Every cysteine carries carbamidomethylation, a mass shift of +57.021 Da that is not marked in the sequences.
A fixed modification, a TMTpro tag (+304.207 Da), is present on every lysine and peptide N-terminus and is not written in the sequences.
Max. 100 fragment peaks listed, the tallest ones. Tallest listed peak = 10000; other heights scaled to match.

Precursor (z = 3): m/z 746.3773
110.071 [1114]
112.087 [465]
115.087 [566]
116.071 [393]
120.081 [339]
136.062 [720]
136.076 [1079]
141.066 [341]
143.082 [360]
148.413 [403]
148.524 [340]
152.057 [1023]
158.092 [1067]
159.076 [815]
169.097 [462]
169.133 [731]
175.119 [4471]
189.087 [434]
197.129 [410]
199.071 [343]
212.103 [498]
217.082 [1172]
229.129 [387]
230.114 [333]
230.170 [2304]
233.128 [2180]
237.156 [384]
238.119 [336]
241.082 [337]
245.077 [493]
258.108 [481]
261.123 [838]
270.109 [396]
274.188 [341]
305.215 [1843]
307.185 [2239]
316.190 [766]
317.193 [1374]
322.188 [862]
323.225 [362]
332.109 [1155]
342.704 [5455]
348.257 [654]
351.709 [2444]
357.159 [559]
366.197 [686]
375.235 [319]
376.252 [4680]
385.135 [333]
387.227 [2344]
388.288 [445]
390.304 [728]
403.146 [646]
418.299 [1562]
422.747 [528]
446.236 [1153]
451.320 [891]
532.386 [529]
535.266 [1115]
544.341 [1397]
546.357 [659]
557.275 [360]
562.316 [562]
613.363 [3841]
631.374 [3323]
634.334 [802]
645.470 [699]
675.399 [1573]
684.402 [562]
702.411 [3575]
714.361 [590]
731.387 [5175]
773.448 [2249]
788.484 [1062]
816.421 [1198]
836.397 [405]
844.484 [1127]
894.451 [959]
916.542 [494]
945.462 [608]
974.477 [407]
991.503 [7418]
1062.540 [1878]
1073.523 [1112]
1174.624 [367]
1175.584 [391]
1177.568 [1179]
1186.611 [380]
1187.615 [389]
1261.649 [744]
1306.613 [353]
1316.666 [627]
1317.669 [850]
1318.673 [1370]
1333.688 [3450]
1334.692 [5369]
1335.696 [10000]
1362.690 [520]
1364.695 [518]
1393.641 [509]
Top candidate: APASAAASEDAPYPVCTVR - high, 99%
Mods: only the fixed ones
Protein's organism: Homo sapiens
Measured neutral mass: 2236.110 Da
Stretches of unproven order: P2-A3
Identified fragments:
ion	m/z
y1	175.119
y2	274.188
y3	375.235
y4	535.266
y5	634.334
y6	731.387
y6++	366.197
y7	894.451
y8	991.503
y9	1062.540
y10	1177.568
y11	1306.613
y12	1393.641
b1	376.252
b3	544.341
b4	631.374
b5	702.411
b6	773.448
b7	844.484
b10	1175.584
y1-NH3	158.092
y6-NH3	714.361
y8-NH3	974.477
b4-H2O	613.363
b5-H2O	684.402
a1	348.257
internal-ASA-H2O	212.103
internal-ASA	230.114
internal-SED	332.109
internal-PVC	357.159
internal-ASED	403.146
internal-PVCTV	557.275
immonium R-NH3	112.087
immonium Y	136.076
intact tag	305.215

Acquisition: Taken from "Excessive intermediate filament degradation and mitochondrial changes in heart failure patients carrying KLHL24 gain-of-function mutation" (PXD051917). Sample source (organism): Homo sapiens. Digestion of the proteins employed trypsin. MS2 spectra: HCD, acquired on Orbitrap Exploris 480.